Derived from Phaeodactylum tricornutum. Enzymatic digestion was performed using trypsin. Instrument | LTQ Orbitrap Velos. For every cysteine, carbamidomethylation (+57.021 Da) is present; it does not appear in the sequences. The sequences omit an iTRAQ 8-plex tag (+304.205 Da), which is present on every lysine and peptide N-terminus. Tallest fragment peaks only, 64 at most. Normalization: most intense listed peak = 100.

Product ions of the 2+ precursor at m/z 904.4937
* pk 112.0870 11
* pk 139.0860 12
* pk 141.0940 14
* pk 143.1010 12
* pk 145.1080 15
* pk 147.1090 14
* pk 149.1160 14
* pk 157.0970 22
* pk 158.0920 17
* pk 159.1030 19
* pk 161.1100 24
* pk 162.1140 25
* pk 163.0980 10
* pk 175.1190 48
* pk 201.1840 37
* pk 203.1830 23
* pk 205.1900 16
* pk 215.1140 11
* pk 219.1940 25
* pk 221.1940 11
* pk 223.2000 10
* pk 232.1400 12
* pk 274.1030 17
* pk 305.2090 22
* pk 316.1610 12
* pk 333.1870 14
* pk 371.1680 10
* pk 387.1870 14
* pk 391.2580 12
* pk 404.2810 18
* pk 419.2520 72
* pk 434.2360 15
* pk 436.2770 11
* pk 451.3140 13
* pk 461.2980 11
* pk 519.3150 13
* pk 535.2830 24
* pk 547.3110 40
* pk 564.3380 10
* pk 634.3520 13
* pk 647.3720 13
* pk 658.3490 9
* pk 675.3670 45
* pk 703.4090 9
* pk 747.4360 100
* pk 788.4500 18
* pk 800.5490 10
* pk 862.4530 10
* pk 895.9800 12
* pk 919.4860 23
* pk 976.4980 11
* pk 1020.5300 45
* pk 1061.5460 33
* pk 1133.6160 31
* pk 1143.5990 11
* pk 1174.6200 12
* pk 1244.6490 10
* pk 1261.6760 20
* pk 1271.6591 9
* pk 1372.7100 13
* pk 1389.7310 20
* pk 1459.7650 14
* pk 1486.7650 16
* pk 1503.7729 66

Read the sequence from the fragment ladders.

The precursor sits at m/z 904.4937 with charge 2+, so the neutral mass is 1806.973 Da.

y series, C-terminal residue first, counted from water plus a proton (19.018):
y1 175.1190: +156.1012 = R
y2 232.1400: +57.0210 = G
y3 333.1870: +101.0470 = T
y4 434.2360: +101.0490 = T
y5 535.2830: +101.0470 = T
y6 634.3520: +99.0690 = V
y7 747.4360: +113.0840 = L/I
y8 862.4530: +115.0170 = D
y9 919.4860: +57.0330 = G
y10 1020.5300: +101.0440 = T
y11 1133.6160: +113.0860 = L/I
y12 1261.6760: +128.0600 = Q
y13 1389.7310: +128.0550 = Q
Last y ion to whole peptide (MH+): 418.25 = N with the terminal +304.21

b series, N-terminal end first, starting from the mass of a proton (1.007):
b1 419.2520: +418.2447 = N with the terminal +304.21
b2 547.3110: +128.0590 = Q
b3 675.3670: +128.0560 = Q
b4 788.4500: +113.0830 = L/I
b? 1061.5460: +273.0960 = maybe C(+57.02) + L/I, or S + W; order not shown
b? 1174.6200: +113.0740 = L/I

The sequence assigned to this spectrum is NQQITGDLVTTTGR, and its computed mass is 1806.974 Da. The mass differences alone cannot distinguish L from I.

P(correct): 0.99
Ions assigned: Imm-R-NH3 = 112.0870, y1-NH3+ = 158.0920, y1+ = 175.1190, y2-NH3+ = 215.1140, y2+ = 232.1400, int(TGD) = 274.1030, y3-NH3+ = 316.1610, y3+ = 333.1870, int(ITGD) = 387.1870, a1+ = 391.2580, b1+ = 419.2520, y4+ = 434.2360, a2+ = 519.3150, y5+ = 535.2830, b2+ = 547.3110, y6+ = 634.3520, a3+ = 647.3720, b3-NH3+ = 658.3490, b3+ = 675.3670, y7+ = 747.4360, b4+ = 788.4500, y8+ = 862.4530, precursor-NH3++ = 895.9800, y9+ = 919.4860, y10+ = 1020.5300, b7+ = 1061.5460, y11+ = 1133.6160, b8+ = 1174.6200, y12-NH3+ = 1244.6490, y12+ = 1261.6760, y13-NH3+ = 1372.7100, y13+ = 1389.7310